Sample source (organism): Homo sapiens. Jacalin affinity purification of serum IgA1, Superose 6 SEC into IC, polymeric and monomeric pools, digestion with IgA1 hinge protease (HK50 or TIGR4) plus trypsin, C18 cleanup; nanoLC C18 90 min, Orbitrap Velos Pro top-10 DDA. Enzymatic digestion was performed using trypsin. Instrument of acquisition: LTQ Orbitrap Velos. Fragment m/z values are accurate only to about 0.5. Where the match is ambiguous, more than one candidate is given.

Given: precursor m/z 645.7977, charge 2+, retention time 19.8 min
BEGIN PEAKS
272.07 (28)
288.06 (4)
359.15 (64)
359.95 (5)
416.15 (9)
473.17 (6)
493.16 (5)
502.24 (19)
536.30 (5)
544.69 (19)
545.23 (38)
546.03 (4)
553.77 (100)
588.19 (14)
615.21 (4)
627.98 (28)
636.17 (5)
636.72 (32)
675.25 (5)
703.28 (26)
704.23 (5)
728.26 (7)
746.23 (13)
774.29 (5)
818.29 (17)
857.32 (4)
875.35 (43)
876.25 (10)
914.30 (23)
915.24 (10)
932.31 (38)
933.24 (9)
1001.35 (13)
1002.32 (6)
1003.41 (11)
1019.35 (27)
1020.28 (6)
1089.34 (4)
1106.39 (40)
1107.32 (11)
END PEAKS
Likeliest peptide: AICQGDGTWSPR [99%]
Modified residues: none
Chemical formula: C54H83N17O18S
Precursor mass error: -1.1 ppm
Backbone bonds with an ion: 8 of 11
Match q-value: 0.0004
Source protein: C4b-binding protein alpha chain (C4BPA, P04003)
Residues: 407-418
Organism: Homo sapiens
Residues whose order the peaks leave open: A1-I2, G7-T8, P11-R12
Assignments: y10^2 (553.77) | y3 (359.15) | y8 (875.35) | y10 (1106.39) | y4 (545.23) | b9 (932.31) | prec-H2O^2 (636.72) | y2 (272.07) | b10 (1019.35) | y6 (703.28) | b9-H2O (914.30) | y9^2 (502.24) | y10-H2O^2 (544.69) | y7 (818.29) | b6 (588.19) | b10-H2O (1001.35) | b8 (746.23) | y9 (1003.41) | y10 iso1 (1107.32) | b9-H2O iso1 (915.24) | y8 iso1 (876.25) | b9 iso1 (933.24) | b4 (416.15) | b8-H2O (728.26) | b10 iso1 (1020.28) | b5 (473.17) | y3 iso1 (359.95) | y9-H2O^2 (493.16) | y6 iso1 (704.23) | y10-NH3 (1089.34) | y4 iso1 (546.03) | b3 (288.06) | y8-H2O (857.32)